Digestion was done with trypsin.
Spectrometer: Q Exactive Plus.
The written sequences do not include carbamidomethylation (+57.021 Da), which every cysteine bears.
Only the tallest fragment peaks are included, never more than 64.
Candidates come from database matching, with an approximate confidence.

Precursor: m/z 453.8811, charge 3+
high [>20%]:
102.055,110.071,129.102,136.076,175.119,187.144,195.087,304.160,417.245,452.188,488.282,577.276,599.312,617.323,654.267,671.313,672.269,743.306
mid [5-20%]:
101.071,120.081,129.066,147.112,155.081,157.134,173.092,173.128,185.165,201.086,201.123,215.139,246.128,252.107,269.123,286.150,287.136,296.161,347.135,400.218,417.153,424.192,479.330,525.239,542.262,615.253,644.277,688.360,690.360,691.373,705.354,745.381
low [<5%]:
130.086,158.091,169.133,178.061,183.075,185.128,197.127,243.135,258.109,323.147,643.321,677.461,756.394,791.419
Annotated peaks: y1 = 175.119, y2 = 304.160, y3 = 417.245, y4 = 488.282, y5 = 617.323, y6 = 688.360, y7 = 745.381, b2 = 195.087, b3 = 252.107, b4 = 323.147, b5 = 452.188, b6 = 615.253, b7 = 672.269, b8 = 743.306, y1-NH3 = 158.091, y2-H2O = 286.150, y2-NH3 = 287.136, y3-NH3 = 400.218, y5-H2O = 599.312, b7-H2O = 654.267, a5 = 424.192, a7 = 644.277, GA-CO internal = 101.071, GA internal = 129.066, AL-CO internal = 157.134, AE-CO internal = 173.092, AE-H2O internal = 183.075, AL internal = 185.128, AE internal = 201.086, LE-CO internal = 215.139, LE internal = 243.135, GAE internal = 258.109, Imm-E = 102.055, Imm-H = 110.071, Imm-Y = 136.076
Peptide candidates: {"GHGAEYGAEALER": "confident, 99%"}
PTMs: none
Monoisotopic mass: 1358.6215 Da
Error: -0.0 ppm
Backbone bonds with an ion: 11 of 12
Peptide ends: one end was not made by the enzyme
Order taken from the database: G1-H2